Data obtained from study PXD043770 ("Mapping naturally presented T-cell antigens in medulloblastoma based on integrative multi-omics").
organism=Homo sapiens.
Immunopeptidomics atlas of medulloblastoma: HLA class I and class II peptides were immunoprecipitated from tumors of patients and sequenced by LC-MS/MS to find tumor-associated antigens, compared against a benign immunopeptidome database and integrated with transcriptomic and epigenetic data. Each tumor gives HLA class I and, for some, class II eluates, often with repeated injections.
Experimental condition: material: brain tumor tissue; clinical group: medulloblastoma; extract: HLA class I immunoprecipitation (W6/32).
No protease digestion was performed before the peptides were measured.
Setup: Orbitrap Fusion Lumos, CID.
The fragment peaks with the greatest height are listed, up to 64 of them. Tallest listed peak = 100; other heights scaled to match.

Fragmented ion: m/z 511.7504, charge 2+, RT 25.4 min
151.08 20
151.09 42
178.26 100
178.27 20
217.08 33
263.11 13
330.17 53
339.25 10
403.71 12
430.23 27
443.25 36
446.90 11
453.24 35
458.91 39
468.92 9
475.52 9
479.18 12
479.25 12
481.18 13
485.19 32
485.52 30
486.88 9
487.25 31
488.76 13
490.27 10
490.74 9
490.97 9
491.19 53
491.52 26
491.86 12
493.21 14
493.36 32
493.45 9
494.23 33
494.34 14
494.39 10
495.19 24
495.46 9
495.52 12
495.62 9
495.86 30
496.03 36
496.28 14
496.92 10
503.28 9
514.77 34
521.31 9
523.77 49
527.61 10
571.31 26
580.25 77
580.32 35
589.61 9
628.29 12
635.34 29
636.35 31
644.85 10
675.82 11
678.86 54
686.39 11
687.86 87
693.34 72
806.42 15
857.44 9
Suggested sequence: SEIISRNGM(ox)
Estimated confidence: 99%
PTMs: oxidation on M9
Chemical formula: C40H71N13O16S
Mass error: +0.0 ppm
Share of listed intensity explained: 21%
Bonds covered: 6 of 8
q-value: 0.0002
Source protein: Muscleblind-like protein 2 (MBNL2, Q5VZF2)
Location: 334-342
Neutral mass: 1021.486 Da
Residues whose order the peaks leave open: S1-E2, N7-G8
Assigned peaks: 217.08 b_2; 330.17 b_3; 403.71 y_7^2+; 443.25 b_4; 493.21 y_4; 580.25 y_5; 686.39 b_6; 693.34 y_6; 806.42 y_7; 857.44 b_8